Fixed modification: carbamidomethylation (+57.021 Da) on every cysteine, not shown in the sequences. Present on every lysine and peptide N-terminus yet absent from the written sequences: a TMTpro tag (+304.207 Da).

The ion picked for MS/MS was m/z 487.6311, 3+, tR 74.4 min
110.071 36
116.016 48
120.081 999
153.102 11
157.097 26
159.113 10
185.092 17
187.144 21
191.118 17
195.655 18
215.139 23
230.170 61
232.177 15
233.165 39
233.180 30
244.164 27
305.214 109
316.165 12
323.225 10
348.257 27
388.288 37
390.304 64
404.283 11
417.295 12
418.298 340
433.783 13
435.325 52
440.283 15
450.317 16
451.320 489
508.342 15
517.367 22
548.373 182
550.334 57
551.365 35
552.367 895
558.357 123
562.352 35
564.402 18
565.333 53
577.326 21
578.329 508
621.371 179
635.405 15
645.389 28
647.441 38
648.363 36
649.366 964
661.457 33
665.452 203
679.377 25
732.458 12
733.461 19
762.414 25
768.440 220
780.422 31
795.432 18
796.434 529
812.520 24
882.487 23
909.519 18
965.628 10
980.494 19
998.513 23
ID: LCAFITK (prob. 50%); alternatively LCAFLTK (prob. 50%)
Leucine and isoleucine cannot be told apart here.
Labelled peaks (first sequence):
- Imm-F, 120.081
- b3, 649.366
- y2, 552.367
- b4, 796.434
- b2, 578.329
- y1, 451.320
- b1, 418.298
- a4, 768.440
- y3, 665.452
- a3, 621.371
- tag ion, 305.214
- a1, 390.304
- a2, 550.334
- y3-H2O, 647.441
- y4, 812.520
- internal-IT, 215.139
- internal-IT-CO, 187.144
- b5, 909.519

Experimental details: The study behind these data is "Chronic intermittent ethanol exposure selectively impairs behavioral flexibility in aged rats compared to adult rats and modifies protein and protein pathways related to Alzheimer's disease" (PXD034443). Sample: Rattus norvegicus. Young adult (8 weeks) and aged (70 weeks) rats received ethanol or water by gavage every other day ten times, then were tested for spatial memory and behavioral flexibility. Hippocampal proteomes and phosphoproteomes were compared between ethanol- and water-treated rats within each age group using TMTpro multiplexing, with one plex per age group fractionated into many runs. Sample details: material: hippocampus; time: young adult (8 weeks old at start); tmt mix: ethanol gavage and water gavage rats; fraction: 23. Peptides were produced with trypsin as the protease. Mass spectrometer used: Q Exactive HF.